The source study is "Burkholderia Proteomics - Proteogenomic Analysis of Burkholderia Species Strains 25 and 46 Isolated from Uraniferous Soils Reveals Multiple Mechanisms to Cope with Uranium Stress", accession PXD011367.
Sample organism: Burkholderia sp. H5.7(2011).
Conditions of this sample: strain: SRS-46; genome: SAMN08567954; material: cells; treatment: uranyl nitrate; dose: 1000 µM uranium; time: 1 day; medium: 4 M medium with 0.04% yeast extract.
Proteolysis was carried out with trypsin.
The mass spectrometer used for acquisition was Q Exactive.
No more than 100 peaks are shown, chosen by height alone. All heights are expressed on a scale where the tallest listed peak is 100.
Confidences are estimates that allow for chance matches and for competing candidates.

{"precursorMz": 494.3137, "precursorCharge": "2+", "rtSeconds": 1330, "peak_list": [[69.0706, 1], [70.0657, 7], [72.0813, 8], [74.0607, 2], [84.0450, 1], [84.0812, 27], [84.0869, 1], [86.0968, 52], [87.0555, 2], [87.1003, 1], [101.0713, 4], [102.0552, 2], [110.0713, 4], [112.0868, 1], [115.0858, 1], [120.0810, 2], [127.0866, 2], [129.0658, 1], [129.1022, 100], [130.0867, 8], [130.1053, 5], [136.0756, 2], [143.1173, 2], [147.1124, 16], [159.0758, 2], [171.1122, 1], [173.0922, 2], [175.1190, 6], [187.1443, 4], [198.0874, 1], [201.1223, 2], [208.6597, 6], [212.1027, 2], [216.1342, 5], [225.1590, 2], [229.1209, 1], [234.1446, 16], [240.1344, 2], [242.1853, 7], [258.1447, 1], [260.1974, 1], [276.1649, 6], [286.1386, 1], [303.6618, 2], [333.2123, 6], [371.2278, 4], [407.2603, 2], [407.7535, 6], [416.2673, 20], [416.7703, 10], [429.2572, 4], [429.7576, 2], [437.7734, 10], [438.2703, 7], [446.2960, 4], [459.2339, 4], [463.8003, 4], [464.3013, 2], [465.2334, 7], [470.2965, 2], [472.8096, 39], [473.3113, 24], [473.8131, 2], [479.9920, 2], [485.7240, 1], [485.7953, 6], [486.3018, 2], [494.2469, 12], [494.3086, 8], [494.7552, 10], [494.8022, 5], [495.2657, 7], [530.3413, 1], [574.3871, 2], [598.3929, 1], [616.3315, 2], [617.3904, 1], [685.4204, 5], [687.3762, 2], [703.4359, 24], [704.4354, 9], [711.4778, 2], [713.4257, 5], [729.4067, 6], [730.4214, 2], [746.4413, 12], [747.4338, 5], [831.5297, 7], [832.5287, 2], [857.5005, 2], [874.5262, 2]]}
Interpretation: IKEK(carb)LVSK - about even or (carb)-IKEKLVSK - less likely
Localization is not certain.
Ion assignments (top candidate): 147.1124 = y1 | 234.1446 = y2 | 333.2123 = y3 | 446.2960 = y4 | 617.3904 = y5 | 746.4413 = y6 | 874.5262 = y7 | 437.7734 = y7 2+ | 242.1853 = b2 | 371.2278 = b3 | 129.1022 = y1-H2O | 130.0867 = y1-NH3 | 216.1342 = y2-H2O | 729.4067 = y6-NH3 | 857.5005 = y7-NH3 | 429.2572 = y7-NH3 2+ | 225.1590 = b2-NH3 | 485.7953 = precursor-NH3 2+ | 494.3086 = precursor 2+ | 72.0813 = Imm-V | 84.0450 = Imm-E-H2O | 84.0812 = Imm-K-NH3 | 86.0968 = Imm-L/I | 102.0552 = Imm-E | 87.1003 = Imm-L/I isotope | 130.1053 = y1-H2O isotope | 429.7576 = y7-NH3 2+ isotope | 486.3018 = precursor-NH3 2+ isotope